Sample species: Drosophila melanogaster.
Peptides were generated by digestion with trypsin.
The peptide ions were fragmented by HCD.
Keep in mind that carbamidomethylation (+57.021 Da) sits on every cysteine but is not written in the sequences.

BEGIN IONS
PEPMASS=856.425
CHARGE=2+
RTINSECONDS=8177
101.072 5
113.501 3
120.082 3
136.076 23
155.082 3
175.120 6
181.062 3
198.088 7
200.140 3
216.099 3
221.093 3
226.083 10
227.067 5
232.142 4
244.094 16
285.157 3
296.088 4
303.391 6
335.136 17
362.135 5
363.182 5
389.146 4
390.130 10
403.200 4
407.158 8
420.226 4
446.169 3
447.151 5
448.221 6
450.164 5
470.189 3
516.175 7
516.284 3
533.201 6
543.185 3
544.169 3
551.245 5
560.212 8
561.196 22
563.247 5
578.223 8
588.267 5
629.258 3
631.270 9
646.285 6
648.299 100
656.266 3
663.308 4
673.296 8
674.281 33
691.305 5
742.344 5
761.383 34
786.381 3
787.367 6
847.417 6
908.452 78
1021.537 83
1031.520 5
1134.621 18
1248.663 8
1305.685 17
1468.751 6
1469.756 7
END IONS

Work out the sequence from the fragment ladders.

With a charge of 2+, the precursor at m/z 856.425 amounts to 1710.835 Da as a neutral molecule.

y series | from C-terminus | start H2O + H+ (19.018):
y1 175.120: +156.102 = R
y2 232.142: +57.022 = G
y3 363.182: +131.040 = M
y5 551.245: +188.063 = a gap that could be G + M, or S + T
y6 648.299: +97.054 = P
y7 761.383: +113.084 = L/I
y8 908.452: +147.069 = F
y9 1021.537: +113.085 = L/I
y10 1134.621: +113.084 = L/I
y11 1248.663: +114.042 = N
y12 1305.685: +57.022 = G
y13 1468.751: +163.066 = Y
The last y ion falls 243.09 short of MH+, which corresponds to a gap that could be D + Q, or E + N, or G + W

The b ladder begins at 1.007 (a proton) and is read from the N-terminus:
b2 244.094: +243.087 = a gap that could be D + Q, or E + N, or G + W
b3 407.158: +163.064 = Y
b5 578.223: +171.065 = a gap that could be G + N
b6 691.305: +113.082 = L/I

From these steps alone: [gap 243.087]YGNLLFLP[gap 188.063]MGR. Leu and Ile weigh the same, so both are written L.

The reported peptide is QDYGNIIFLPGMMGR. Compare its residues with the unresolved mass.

243.087 Da is QD, whose residues add up to 243.086.
188.063 Da is GM, whose residues add up to 188.062.
Peptide mass: 1710.822 Da (calculated).

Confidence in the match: 0.99
Marked peaks:
* 175.120 = y1
* 232.142 = y2
* 363.182 = y3
* 551.245 = y5
* 648.299 = y6
* 761.383 = y7
* 908.452 = y8
* 1021.537 = y9
* 1134.621 = y10
* 1248.663 = y11
* 1305.685 = y12
* 1468.751 = y13
* 244.094 = b2
* 407.158 = b3
* 578.223 = b5
* 691.305 = b6
* 631.270 = y6-NH3
* 226.083 = b2-H2O
* 227.067 = b2-NH3
* 389.146 = b3-H2O
* 390.130 = b3-NH3
* 446.169 = b4-H2O
* 447.151 = b4-NH3
* 560.212 = b5-H2O
* 561.196 = b5-NH3
* 673.296 = b6-H2O
* 674.281 = b6-NH3
* 786.381 = b7-H2O
* 787.367 = b7-NH3
* 101.072 = a1
* 216.099 = a2
* 663.308 = a6
* 847.417 = precursor-H2O++
* 155.082 = PG internal
* 221.093 = YG internal
* 285.157 = GNI internal
* 335.136 = YGN internal
* 448.221 = YGNI internal
* 450.164 = DYGN internal
* 120.082 = immonium F
* 136.076 = immonium Y
* 1469.756 = y13 M+1